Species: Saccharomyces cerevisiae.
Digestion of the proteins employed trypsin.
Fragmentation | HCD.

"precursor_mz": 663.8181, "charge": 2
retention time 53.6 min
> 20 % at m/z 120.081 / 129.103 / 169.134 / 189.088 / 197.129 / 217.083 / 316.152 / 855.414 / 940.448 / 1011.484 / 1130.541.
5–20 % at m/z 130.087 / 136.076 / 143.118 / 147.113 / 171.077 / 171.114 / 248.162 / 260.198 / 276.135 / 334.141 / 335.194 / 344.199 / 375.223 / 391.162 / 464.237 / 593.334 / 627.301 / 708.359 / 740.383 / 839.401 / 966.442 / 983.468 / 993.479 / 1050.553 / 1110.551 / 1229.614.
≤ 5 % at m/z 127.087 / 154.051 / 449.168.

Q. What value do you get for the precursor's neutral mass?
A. (m/z − 1.00728) × 2 = 1325.622 Da.

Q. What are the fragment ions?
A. 120.081 -> Imm-F; 129.103 -> y1-H2O; 130.087 -> y1-NH3; 143.118 -> internal VA-CO; 147.113 -> y1; 171.114 -> internal VA; 189.088 -> a2; 217.083 -> b2; 260.198 -> y2; 316.152 -> b3; 334.141 -> internal DFA; 375.223 -> y3; 449.168 -> internal DFAD; 593.334 -> y5; 708.359 -> y6; 839.401 -> y7; 940.448 -> y8; 993.479 -> y9-H2O; 1011.484 -> y9; 1110.551 -> y10

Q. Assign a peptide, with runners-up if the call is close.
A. {"SEVATMDFADLK": "99%"}